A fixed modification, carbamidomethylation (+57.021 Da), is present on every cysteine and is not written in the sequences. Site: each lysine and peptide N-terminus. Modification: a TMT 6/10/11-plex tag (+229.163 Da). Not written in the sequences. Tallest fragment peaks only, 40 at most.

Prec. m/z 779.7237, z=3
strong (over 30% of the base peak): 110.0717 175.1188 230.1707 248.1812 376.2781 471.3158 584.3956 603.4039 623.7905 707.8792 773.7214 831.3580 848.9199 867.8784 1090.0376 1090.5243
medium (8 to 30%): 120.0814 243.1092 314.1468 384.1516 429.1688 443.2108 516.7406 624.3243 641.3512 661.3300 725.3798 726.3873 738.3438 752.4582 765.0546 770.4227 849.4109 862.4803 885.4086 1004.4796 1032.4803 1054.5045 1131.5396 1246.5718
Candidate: TYFPHFNTSEGSDQVK with a sodium ion in place of a proton (+21.982 Da) (unlocalised) (prob. 30%); or something unlisted (prob. 70%)
Peak labels: 110.07 imm H | 120.08 imm F | 230.17 intact tag | 376.28 y1 | 603.40 y3 | 641.35 b3 | 738.34 b10++ | 773.72 prec-H2O+++ | 848.92 y13++ | 862.48 y6 | 867.88 b13++

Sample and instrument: The sample was obtained from Rattus norvegicus. Sample details: material: adenohypophysis; multiplexed conditions: negative control and GnRH (gonadorelin) treated. The enzyme used for digestion was trypsin. Mass spectrometer: Q Exactive HF. Fragmentation method: HCD.